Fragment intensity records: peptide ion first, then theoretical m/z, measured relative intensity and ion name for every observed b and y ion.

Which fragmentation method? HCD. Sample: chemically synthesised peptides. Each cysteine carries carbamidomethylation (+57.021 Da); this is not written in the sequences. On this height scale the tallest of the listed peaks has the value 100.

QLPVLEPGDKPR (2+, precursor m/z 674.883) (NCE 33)
949.499[7] b9
669.368[100] y6
551.355[22] b5
438.271[11] b4
339.203[5] b3
242.150[25] b2
175.119[42] y1

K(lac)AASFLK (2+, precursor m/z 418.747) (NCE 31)
690.382[1] b6
636.372[100] y6
577.298[11] b5
565.334[97] y5
494.297[24] y4
430.230[10] b4
407.265[14] y3
343.198[25] b3
272.160[52] b2
260.197[28] y2
147.113[99] y1

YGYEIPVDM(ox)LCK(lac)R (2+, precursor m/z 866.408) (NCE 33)
674.834[3] y10^2
626.282[5] b5
513.198[100] b4
384.155[77] b3
375.235[10] y2
221.092[64] b2
175.119[15] y1

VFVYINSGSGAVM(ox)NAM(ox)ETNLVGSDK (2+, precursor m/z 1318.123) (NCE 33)
833.436[34] y8
618.346[24] y6
505.262[43] y5
406.193[60] y4
346.213[76] b3
262.140[23] y2
247.144[100] b2

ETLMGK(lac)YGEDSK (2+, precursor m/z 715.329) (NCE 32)
1199.561[7] y10
1086.477[62] y9
955.437[100] y8
898.415[44] y7
698.299[73] y6
642.277[3] b11^2
543.742[9] y9^2
535.236[35] y5
478.222[33] y8^2
478.214[33] y4
475.222[5] b4
449.711[5] y7^2
349.172[29] y3
344.182[29] b3
234.145[53] y2
231.098[42] b2
147.113[47] y1

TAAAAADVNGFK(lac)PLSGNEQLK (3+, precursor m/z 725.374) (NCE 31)
1286.638[11] b13
1185.647[26] y10
1001.516[47] y19^2
989.469[39] b11
985.531[75] y9
957.963[6] b19^2
888.479[9] y8
842.400[36] b10
785.379[7] b9
775.394[9] y7
772.391[16] b16^2
671.336[9] b8
595.296[19] b12^2
572.267[28] b7
493.269[31] y9^2
386.203[74] b5
316.174[19] y5^2
315.166[86] b4
260.197[3] y2
244.129[29] b3
173.092[47] b2
147.113[100] y1

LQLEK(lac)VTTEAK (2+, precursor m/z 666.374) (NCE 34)
1218.658[3] y10
1090.599[100] y9
977.515[50] y8
848.472[40] y7
684.393[2] b5
648.356[40] y6
549.288[47] y5
545.803[2] y9^2
484.277[3] b4
448.240[20] y4
424.740[2] y7^2
355.234[11] b3
347.193[9] y3
242.150[99] b2
218.150[23] y2
147.113[12] y1